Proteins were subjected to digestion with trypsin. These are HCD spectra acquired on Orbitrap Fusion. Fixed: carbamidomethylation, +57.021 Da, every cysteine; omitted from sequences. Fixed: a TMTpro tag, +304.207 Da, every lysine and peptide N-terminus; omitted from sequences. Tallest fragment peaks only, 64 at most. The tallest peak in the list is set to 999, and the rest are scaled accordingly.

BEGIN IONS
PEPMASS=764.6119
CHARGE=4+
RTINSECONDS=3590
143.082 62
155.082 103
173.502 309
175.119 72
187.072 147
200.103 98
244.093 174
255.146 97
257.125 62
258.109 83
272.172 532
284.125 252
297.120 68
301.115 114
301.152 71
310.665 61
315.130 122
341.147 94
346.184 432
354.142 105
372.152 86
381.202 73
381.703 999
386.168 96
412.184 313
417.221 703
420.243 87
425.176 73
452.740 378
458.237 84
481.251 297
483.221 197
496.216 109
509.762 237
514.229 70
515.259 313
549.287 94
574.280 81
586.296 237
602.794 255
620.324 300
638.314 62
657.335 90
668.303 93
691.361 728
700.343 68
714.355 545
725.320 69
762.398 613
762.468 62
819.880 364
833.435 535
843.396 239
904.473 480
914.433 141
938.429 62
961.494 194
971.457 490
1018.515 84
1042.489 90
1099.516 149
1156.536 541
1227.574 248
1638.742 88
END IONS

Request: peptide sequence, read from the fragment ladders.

The neutral mass calculated from the precursor m/z 764.6119 and charge 4+ is 3054.418 Da.

The y series goes from the C-terminus, and its starting value is water plus a proton (19.018):
y1 175.119: +156.101 = R
y2 272.172: +97.053 = P
y? 458.237: +186.065 = a mass that would fit W, or A + D, or E + G
y? 515.259: +57.022 = G
y? 586.296: +71.037 = A
y? 657.335: +71.039 = A
y? 714.355: +57.020 = G
y? 843.396: +129.041 = E
y? 914.433: +71.037 = A
y? 971.457: +57.024 = G
y? 1042.489: +71.032 = A
y? 1099.516: +57.027 = G
y? 1156.536: +57.020 = G
y? 1227.574: +71.038 = A
y? 1638.742: +411.168 = an unread stretch
End of the y ladder to MH+: 1416.68 = an unread stretch

Reading the b ions from the N-terminus, with a proton (1.007) as the start:
b1 420.243: +419.236 = D with the terminal +304.21
b2 549.287: +129.044 = E
b3 620.324: +71.037 = A
b4 691.361: +71.037 = A
b5 762.398: +71.037 = A
b6 833.435: +71.037 = A
b7 904.473: +71.038 = A
b8 961.494: +57.021 = G
b9 1018.515: +57.021 = G

Across the two ladders, b 1018.515 to the complement of y 1638.742: 399.18 = an unread stretch

From these steps alone: DEAAAAAGG<399.18><411.168>AGGAGAEGAAG<186.065>PR.

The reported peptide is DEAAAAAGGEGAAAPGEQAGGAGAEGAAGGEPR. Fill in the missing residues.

399.18 = EGAAA (calculated 399.175)
411.168 = PGEQ (calculated 411.175)
186.065 = GE (calculated 186.064)
The whole peptide comes to 3054.420 Da, against 3054.418 measured.

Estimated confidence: almost certain
Peak annotations:
175.119  y_1
272.172  y_2
458.237  y_4
515.259  y_5
586.296  y_6
657.335  y_7
714.355  y_8
843.396  y_9
914.433  y_10
971.457  y_11
1042.489  y_12
1099.516  y_13
1156.536  y_14
1227.574  y_15
1638.742  y_19
819.880  y_19^2
420.243  b_1
549.287  b_2
620.324  b_3
691.361  b_4
762.398  b_5
833.435  b_6
904.473  b_7
961.494  b_8
1018.515  b_9
255.146  y_2-NH3
143.082  int. AA
155.082  int. PG
187.072  int. GE
200.103  int. QA
244.093  int. GGE
257.125  int. QAG
258.109  int. EQ
284.125  int. PGE
297.120  int. GEQ-H2O
301.115  int. GGEG
315.130  int. GEQ
341.147  int. GGEP
386.168  int. GEQA
412.184  int. PGEQ
483.221  int. PGEQA